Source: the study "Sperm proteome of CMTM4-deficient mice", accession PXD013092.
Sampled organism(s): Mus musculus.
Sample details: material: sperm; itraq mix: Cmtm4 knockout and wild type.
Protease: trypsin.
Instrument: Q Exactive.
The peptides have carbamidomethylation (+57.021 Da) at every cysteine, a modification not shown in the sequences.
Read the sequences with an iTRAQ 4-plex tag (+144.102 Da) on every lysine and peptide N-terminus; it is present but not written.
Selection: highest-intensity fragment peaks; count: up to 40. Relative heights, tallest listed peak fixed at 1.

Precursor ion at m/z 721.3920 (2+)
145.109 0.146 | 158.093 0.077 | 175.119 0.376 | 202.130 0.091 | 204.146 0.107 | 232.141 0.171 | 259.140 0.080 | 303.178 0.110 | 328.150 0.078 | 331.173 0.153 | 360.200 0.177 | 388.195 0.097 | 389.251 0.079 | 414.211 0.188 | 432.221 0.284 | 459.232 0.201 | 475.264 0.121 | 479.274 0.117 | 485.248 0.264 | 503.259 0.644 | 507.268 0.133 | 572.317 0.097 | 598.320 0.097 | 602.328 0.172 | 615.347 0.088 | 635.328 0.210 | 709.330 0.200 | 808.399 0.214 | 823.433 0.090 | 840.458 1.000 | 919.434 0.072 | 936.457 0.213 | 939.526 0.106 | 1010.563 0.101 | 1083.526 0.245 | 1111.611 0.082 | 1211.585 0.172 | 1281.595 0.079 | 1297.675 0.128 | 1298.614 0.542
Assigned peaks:
175.119,y1 +R
389.251,y3 +TL
615.347,y5 +PE
840.458,y8 +PGA
939.526,y9 +V
1010.563,y10 +A
1111.611,y11 +T
202.130,b1 +G
331.173,b2 +E
432.221,b3 +T
503.259,b4 +A
602.328,b5 +V
158.093,y1-NH3
598.320,y5-NH3
823.433,y8-NH3
414.211,b3-H2O
485.248,b4-H2O
303.178,a2
475.264,a4
328.150,internal-PET
145.109,cleaved tag
Top hit: GETAVPGAPETLR
Confidence: almost certain
Could also be: none
Chemical formula: C59[13C]3H104N17[15N]O21; Calculated monoisotopic mass: 1440.7694 Da; Error: +0.0 ppm; Explained intensity: 57%; Bonds covered: 8 of 12; Protein match: Glycerol-3-phosphate phosphatase (Pgp, Q8CHP8); Protein's organism: Mus musculus; Measured neutral mass: 1440.769 Da; Order taken from the database: P6-A8, P9-E10, T11-L12